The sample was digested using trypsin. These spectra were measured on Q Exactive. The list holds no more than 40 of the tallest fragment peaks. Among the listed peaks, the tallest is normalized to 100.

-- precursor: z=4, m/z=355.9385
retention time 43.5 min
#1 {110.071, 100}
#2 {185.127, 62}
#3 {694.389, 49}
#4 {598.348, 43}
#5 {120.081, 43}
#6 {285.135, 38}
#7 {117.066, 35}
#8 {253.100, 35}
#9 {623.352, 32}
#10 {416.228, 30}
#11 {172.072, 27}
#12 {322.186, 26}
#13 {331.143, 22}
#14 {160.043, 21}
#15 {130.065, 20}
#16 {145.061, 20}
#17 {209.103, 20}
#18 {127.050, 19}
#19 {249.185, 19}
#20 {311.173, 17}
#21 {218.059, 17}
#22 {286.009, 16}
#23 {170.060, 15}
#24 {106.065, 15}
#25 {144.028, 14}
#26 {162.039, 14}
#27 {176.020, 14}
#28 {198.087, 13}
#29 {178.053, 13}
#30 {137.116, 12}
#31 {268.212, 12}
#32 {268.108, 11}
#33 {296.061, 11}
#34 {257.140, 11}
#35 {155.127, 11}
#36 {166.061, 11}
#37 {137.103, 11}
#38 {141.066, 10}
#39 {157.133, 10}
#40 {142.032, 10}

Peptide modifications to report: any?
Yes, report a heavy SILAC label on R13.

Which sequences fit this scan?
- SGNALFHASTLHR[Label:13C(6)15N(4)] (prob. 99%)

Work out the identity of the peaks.
110.071 (immonium H); 185.127 (y1); 694.389 (y6); 120.081 (immonium F); 285.135 (int(FH)); 117.066 (a2); 623.352 (y5); 416.228 (y7^2); 172.072 (int(GN)); 322.186 (y2); 145.061 (b2); 209.103 (int(HA)); 127.050 (b2-H2O); 257.140 (int(FH-CO))